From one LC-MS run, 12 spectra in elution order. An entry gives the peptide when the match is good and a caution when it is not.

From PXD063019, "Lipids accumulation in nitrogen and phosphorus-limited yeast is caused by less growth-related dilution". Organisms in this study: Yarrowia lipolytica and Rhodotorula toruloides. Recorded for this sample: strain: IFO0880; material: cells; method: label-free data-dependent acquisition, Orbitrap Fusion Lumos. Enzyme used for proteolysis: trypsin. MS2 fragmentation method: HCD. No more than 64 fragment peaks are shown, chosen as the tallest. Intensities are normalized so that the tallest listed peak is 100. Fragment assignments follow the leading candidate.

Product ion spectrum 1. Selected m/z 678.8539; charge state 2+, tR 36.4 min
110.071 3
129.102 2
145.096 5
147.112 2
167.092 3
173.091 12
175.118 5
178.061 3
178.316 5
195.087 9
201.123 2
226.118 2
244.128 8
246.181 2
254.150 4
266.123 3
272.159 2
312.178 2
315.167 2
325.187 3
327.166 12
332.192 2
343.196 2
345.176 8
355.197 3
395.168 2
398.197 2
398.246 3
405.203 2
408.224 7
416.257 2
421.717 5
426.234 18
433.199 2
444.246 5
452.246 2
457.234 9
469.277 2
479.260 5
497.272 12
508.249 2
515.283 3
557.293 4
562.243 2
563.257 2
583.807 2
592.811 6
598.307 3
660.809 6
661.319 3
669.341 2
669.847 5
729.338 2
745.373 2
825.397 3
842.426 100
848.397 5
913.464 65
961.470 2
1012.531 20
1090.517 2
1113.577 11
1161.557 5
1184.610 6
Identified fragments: no assignments
Potential peptides: not identified
A peptide near this m/z would explain some peaks: GHAEIWVDDQGK, 2+, precursor 677.82. Ions: y1 147.112, b2 195.087, b3 266.123, y3 332.192, b4 395.168, b5 508.249, y5 562.243, y6 661.319

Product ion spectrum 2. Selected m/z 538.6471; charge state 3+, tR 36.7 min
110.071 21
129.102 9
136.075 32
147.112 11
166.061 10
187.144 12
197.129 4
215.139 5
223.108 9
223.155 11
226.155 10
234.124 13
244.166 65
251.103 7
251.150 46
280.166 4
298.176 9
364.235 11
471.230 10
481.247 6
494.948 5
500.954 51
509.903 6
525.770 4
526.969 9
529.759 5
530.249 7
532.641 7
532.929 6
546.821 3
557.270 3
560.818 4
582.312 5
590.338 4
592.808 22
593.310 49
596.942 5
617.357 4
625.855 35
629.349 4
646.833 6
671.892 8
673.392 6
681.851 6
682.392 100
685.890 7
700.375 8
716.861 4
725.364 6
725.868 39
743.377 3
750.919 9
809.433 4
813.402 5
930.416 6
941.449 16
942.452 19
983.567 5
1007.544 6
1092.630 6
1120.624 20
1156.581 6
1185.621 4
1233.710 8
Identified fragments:
682.392  y12^2
244.166  y2
500.954  y13^3
251.150  b2
625.855  y11^2
136.075  Imm-Y
110.071  Imm-H
187.144  int TL-CO
364.235  b3
147.112  y1
223.155  a2
226.155  y2-H2O
750.919  y13^2
129.102  y1-H2O
1233.710  b11
685.890  b12^2
532.641  p-H2O^3
673.392  y12-H2O^2
215.139  int TL
809.433  y7
617.357  b11^2
197.129  int TL-H2O
590.338  y10^2
Potential peptides:
* LHLATLRPAPYHPK 99%
Formula: C76H120N22O17
Calculated monoisotopic mass: 1612.9202 Da
Explained intensity: 56%
Bond coverage: 8 of 13
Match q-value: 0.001

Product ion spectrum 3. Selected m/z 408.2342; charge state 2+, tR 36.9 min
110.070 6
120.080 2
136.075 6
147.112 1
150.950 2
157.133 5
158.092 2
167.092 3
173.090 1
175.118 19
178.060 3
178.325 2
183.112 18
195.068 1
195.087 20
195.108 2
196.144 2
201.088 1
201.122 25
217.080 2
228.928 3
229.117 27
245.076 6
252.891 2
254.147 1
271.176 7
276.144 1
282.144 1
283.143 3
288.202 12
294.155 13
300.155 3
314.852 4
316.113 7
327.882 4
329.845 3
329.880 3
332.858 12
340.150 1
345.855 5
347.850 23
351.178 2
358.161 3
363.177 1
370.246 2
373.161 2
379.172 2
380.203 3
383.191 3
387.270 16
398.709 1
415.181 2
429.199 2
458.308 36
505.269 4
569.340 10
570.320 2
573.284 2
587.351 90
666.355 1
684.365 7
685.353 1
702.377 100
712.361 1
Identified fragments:
702.377  y6
587.351  y5
458.308  y4
229.117  b2
201.122  a2
175.118  y1
387.270  y3
288.202  y2
569.340  y5-H2O
316.113  int DEA
684.365  y6-H2O
271.176  y2-NH3
245.076  int DE
300.155  int EAV
358.161  b3
158.092  y1-NH3
415.181  int DEAV
217.080  int DE-CO
370.246  y3-NH3
429.199  b4
570.320  y5-NH3
201.088  int EA
282.144  int EAV-H2O
173.090  int EA-CO
340.150  b3-H2O
685.353  y6-NH3
Potential peptides:
* LDEAVLR 95%
Formula: C35H62N10O12
Calculated monoisotopic mass: 814.4549 Da
Explained intensity: 69%
Bond coverage: 6 of 6
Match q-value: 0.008

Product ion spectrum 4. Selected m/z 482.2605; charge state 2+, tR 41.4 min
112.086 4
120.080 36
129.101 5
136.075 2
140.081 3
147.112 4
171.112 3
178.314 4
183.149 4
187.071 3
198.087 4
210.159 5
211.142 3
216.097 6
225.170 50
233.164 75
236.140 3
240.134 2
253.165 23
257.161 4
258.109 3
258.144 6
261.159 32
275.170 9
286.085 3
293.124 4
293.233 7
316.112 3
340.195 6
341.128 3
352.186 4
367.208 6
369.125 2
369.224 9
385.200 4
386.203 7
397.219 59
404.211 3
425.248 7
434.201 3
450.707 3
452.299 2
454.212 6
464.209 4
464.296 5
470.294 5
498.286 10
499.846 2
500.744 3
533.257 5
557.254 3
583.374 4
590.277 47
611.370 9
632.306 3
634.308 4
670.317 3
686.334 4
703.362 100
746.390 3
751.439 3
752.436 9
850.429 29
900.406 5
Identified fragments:
703.362  y6
233.164  a2
590.277  y5
120.080  Imm-F
261.159  b2
850.429  y7
275.170  y2
386.203  y3-H2O
258.144  y2-NH3
129.101  y1-H2O
533.257  y4
257.161  y2-H2O
686.334  y6-NH3
147.112  y1
352.186  y6^2
404.211  y3
316.112  int GEE
258.109  int EQ
171.112  int LG
187.071  int GE
Potential peptides:
* LFLGEEQK 99%
Formula: C44H70N10O14
Calculated monoisotopic mass: 962.5073 Da
Explained intensity: 55%
Bond coverage: 7 of 7
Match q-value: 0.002

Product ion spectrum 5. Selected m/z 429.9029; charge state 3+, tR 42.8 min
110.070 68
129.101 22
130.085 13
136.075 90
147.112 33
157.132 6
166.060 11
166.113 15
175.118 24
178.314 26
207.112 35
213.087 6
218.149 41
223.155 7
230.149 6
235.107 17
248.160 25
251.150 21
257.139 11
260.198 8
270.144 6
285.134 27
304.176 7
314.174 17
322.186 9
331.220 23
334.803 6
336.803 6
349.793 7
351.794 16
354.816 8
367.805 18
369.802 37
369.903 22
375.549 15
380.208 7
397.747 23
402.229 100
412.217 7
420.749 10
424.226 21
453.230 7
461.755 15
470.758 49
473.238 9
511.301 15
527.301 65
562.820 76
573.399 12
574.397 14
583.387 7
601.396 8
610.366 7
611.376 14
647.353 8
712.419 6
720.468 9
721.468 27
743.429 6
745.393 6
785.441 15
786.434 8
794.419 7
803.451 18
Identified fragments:
402.229  y6^2
136.075  Imm-Y
562.820  y9^2
110.070  Imm-H
527.301  y8^2
470.758  y7^2
207.112  a2
175.118  y1
331.220  y2
424.226  p-NH3^3
251.150  int LH
803.451  y6
314.174  y7^3
235.107  b2
375.549  y9^3
461.755  y7-H2O^2
785.441  y6-H2O
166.113  y2^2
322.186  int ALH
473.238  int PFLD
223.155  int LH-CO
Potential peptides:
* YALHPFLDRR 95%
Formula: C60H90N18O14
Calculated monoisotopic mass: 1286.6884 Da
Explained intensity: 55%
Bond coverage: 6 of 9
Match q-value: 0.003
Probably mixed in: HFLLVTK, 2+, precursor 429.27. Ions: y1 147.112, y2 248.160, b2 285.134, b4 511.301, y5 573.399, b5 610.366, y6 720.468

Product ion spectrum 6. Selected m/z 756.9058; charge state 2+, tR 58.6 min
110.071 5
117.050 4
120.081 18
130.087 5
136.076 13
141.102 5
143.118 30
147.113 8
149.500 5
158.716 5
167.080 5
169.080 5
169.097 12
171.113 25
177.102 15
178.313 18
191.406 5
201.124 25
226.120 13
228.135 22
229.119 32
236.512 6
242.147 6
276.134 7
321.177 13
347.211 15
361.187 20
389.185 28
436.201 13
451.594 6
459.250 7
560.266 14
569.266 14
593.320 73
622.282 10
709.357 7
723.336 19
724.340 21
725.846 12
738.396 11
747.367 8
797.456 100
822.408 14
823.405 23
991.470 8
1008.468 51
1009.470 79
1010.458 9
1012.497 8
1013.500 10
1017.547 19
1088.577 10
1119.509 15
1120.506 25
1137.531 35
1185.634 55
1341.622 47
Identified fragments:
797.456  y8
593.320  y12^2
1185.634  y12
229.119  b2
389.185  int PAGY
201.124  a2
1017.547  y10
136.076  Imm-Y
226.120  int PAG
1088.577  y11
147.113  y1
130.087  y1-NH3
Potential peptides:
* DLVPAGYPPSANIAK 90%
Formula: C69H109N17O21
Calculated monoisotopic mass: 1511.7984 Da
Explained intensity: 35%
Bond coverage: 6 of 14
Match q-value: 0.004
Probably mixed in: AVGFQGEVTWDSSK, 2+, precursor 755.86. Ions: b2 171.113, b3 228.135, y3 321.177, y6 723.336, y7 822.408, y9 1008.468

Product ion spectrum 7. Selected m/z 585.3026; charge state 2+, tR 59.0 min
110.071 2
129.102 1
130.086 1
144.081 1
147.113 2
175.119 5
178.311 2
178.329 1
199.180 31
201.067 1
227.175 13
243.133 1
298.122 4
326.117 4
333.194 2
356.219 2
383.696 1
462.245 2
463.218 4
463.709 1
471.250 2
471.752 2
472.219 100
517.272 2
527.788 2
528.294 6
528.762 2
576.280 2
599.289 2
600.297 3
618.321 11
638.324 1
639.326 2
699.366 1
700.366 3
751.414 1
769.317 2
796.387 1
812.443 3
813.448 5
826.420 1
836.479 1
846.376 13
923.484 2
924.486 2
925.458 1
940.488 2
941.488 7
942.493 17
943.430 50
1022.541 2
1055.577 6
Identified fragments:
472.219  y7^2
943.430  y7
199.180  a2
846.376  y6
227.175  b2
618.321  y5
175.119  y1
463.218  y7-H2O^2
326.117  int PC(nem)
298.122  int PC(nem)-CO
528.762  y8^2
769.317  int PC(nem)TNLD
517.272  y4
463.709  y7-NH3^2
Potential peptides:
* LLPC(nem)TNLDR 95%
Formula: C50H84N14O16S
Calculated monoisotopic mass: 1168.5910 Da
Explained intensity: 71%
Bond coverage: 6 of 8
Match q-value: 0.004

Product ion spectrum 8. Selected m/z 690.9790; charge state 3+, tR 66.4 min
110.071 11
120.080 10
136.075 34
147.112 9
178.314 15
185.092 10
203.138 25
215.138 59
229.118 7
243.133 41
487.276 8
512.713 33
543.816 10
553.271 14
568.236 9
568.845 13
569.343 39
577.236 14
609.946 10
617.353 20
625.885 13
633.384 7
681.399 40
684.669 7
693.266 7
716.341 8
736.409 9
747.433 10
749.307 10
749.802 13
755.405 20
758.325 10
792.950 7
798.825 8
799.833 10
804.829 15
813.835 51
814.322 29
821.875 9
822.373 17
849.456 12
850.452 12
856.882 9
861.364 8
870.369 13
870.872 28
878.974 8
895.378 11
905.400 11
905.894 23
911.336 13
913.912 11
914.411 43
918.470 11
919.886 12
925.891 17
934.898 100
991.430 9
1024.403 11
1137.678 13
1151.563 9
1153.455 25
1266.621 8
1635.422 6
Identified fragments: no assignments
Potential peptides: no peptide assigned

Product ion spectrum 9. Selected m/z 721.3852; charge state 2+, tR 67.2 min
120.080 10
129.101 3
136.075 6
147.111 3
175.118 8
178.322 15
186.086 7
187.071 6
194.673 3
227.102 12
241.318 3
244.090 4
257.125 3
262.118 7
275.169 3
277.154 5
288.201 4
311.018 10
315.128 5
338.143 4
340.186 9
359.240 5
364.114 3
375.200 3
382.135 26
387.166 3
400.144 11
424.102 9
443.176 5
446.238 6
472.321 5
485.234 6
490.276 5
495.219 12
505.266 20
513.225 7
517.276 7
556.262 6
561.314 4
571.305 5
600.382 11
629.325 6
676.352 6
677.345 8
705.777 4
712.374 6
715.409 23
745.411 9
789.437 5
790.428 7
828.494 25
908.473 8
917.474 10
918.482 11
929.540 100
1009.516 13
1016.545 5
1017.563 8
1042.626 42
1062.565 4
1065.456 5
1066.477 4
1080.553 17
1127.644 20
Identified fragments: no assignments
Potential peptides: no peptide assigned

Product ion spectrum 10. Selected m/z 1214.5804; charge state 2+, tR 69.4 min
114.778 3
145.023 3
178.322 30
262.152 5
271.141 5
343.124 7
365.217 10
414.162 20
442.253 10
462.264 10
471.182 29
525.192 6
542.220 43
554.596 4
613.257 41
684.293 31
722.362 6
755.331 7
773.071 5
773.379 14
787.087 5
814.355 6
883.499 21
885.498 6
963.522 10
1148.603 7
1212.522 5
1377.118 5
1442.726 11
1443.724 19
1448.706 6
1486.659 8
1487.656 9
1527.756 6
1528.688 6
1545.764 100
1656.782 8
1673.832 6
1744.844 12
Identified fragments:
1545.764  y17
542.220  b6
613.257  b7
684.293  b8
471.182  b5
414.162  b4
773.379  y17^2
1744.844  y19
963.522  y11
1656.782  y18-NH3
1148.603  y13
755.331  b9
343.124  b3
1673.832  y18
525.192  b6-NH3
1527.756  y17-H2O
1448.706  y16
271.141  int AAQ
Potential peptides:
* (ac)-ADNAGAAAAQPGQDNAGGGGAFSGIIK 90%
Formula: C101H158N32O38
Calculated monoisotopic mass: 2427.1415 Da
Explained intensity: 66%
Bond coverage: 11 of 26
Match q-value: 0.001

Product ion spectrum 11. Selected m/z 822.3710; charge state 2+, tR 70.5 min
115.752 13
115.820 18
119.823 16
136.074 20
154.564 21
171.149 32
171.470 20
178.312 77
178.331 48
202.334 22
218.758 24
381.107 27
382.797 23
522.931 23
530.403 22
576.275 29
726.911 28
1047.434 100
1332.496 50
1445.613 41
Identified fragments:
1047.434  y8
1332.496  y10
1445.613  y11
171.149  a2
Potential peptides:
* VVLGC(nem)PEDWTDER 80%

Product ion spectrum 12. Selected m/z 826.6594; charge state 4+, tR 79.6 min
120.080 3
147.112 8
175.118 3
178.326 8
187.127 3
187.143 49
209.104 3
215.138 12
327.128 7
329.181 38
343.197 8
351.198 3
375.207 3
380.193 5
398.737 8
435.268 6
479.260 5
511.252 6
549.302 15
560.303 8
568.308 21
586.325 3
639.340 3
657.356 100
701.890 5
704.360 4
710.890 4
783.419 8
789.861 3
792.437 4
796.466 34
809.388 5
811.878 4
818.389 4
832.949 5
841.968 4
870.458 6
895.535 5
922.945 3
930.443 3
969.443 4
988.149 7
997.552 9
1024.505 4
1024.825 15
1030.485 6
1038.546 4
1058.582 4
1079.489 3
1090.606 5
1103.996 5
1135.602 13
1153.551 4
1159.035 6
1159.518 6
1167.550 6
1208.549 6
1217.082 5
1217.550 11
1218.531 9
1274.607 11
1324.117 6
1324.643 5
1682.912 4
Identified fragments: no assignments
Potential peptides: no confident match